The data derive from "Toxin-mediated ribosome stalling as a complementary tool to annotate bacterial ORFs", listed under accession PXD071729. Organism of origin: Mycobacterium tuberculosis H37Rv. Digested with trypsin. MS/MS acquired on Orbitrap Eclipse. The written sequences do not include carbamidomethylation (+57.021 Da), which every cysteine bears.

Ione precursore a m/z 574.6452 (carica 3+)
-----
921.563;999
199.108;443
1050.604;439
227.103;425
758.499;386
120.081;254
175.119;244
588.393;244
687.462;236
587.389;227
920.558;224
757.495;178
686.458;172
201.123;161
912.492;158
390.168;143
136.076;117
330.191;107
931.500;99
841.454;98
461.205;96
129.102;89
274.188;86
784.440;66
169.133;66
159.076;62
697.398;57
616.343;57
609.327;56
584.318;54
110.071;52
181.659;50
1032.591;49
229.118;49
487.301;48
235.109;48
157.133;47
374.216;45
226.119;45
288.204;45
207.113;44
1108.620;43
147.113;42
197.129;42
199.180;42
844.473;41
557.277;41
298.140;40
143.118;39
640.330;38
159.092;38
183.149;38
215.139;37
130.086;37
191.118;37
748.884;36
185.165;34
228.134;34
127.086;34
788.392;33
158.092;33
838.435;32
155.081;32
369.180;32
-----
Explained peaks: 175.119: y1, 374.216: y4, 487.301: y5, 616.343: y6, 784.440: y8, 841.454: y9, 912.492: y10, 1108.620: y12, 229.118: b2, 158.092: y1-NH3, 298.140: b3-H2O, 369.180: b4-H2O, 201.123: a2
ID: DLSAINPVAGPAELAAGR
Conf.: strong
Close rivals: n/a
Modified residues: none | Theoretical neutral mass: 1720.9108 Da | Precursor error: +1.7 ppm | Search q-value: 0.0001 | Organism: Mycobacterium tuberculosis | Stretches of unproven order: D1-L2, S3-N6, P7-V8, P11-A12, A15-G17